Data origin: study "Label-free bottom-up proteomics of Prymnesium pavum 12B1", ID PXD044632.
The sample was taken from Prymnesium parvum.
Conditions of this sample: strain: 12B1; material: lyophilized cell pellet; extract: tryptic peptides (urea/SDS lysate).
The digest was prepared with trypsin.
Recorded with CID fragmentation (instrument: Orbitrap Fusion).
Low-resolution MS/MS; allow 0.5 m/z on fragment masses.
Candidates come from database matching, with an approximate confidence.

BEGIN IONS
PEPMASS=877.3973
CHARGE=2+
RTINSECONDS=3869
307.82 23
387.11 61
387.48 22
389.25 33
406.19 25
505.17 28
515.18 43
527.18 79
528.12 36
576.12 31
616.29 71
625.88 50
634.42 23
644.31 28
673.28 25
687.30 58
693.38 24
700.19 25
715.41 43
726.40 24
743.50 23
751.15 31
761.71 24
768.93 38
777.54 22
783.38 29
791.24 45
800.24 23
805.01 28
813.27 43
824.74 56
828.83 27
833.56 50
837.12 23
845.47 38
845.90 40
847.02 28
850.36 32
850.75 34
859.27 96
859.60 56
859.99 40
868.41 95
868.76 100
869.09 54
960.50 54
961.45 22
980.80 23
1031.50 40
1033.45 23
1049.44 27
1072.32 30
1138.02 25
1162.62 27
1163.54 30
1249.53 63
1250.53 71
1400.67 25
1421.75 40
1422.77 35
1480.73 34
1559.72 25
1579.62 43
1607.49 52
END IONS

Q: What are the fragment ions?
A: 387.11 y3 +LVR, 515.18 y4 +Q, 616.29 y5 +T, 687.30 y6 +A, 960.50 y9 +SDA, 1162.62 y11 +SD, 1249.53 y12 +S, 1421.75 y14 +GD, 505.17 b5, 1480.73 b15, 1579.62 b16 +V, 1049.44 b11-18, 868.76 p-18^2, 961.45 y9 M+1, 1422.77 y14 M+1

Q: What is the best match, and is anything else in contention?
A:
1. AFNGDSSDSDAATQLVR	98%

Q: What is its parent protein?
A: Prominin (AB1Y20_001226, A0AB34KA98), residues 672 to 688.